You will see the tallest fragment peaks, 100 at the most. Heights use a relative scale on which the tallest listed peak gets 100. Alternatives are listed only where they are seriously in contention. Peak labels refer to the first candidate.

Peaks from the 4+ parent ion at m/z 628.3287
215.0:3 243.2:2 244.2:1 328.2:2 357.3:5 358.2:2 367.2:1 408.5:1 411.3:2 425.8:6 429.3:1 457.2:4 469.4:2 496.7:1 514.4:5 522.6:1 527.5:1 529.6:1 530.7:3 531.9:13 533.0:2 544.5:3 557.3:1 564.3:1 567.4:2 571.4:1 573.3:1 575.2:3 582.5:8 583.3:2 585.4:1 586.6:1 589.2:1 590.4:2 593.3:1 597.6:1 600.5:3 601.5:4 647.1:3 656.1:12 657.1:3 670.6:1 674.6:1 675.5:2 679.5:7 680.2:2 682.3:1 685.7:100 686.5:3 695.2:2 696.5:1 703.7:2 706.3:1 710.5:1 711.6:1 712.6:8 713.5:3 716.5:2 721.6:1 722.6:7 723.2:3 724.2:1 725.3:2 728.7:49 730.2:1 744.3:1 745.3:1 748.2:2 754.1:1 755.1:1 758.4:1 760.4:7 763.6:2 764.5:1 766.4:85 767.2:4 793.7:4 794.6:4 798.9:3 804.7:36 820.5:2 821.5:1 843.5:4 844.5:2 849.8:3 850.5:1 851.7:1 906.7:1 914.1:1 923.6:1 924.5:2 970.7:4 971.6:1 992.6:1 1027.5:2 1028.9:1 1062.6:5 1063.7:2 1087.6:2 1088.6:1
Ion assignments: y3 357.3, y8^2 425.8, y10 1062.6, y10^2 531.9, y11^2 582.5, y12^2 656.1, y13^2 712.6, y15^2 843.5, y18^3 685.7, y19^3 728.7, y20^3 766.4, y21^3 804.7, b2 215.0, b4 457.2, b8 924.5, b9^2 544.5, y3 isotope 358.2, y10 isotope 1063.7
Peptide: VDIEPDRVYIFTPDGHAIDLPK [firm, 99%]
Modifications: none; Elemental formula: C115H176N28O35; Calculated mass: 2509.2853 Da; Precursor error: +0.2 ppm; Intensity explained: 68%; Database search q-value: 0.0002

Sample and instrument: Digestion was done with trypsin. Low-resolution MS/MS; allow 0.5 m/z on fragment masses.